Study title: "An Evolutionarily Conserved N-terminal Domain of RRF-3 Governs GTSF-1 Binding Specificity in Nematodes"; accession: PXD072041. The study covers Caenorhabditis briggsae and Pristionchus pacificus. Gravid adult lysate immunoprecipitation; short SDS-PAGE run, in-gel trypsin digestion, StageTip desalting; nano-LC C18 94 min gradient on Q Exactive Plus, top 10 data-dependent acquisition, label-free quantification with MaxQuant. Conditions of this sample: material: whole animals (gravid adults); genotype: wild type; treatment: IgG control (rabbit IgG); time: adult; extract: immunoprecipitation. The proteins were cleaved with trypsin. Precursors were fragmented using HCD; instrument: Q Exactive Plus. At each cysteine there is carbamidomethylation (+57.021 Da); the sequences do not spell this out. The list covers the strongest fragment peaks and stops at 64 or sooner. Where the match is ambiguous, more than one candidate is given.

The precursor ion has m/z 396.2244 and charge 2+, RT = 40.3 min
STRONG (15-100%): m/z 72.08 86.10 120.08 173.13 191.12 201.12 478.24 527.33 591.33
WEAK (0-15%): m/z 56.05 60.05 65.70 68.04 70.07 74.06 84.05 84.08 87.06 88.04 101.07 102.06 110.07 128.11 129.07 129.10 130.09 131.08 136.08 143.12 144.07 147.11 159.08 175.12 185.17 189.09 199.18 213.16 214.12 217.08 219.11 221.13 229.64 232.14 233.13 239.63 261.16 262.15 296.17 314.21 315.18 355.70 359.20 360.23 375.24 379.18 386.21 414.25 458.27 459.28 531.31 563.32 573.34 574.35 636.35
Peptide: SLLVM[Oxidation]GR (fairly confident, 85%)
Elemental formula: C33H62N10O10S; Calculated mass: 790.4371 Da; Error: -3.6 ppm; Intensity explained: 63%; Bond coverage: 5 of 6; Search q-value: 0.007; Protein match: glutamine--fructose-6-phosphate transaminase (isomerizing) (WBGene00105940, A0A2A6CML9); Taxon: Pristionchus pacificus; Stretches of unproven order: S1-L2
Ion assignments:
y1: 175.12
y2: 232.14
y3: 379.18
y4: 478.24
y4 2+: 239.63
y5: 591.33
y5 2+: 296.17
b2: 201.12
b3: 314.21
y3-CH4SO: 315.18
y4-CH4SO: 414.25
y5-CH4SO: 527.33
a1: 60.05
a2: 173.13
internal LV-CO: 185.17
internal LV: 213.16
imm(V): 72.08
imm(L/I): 86.10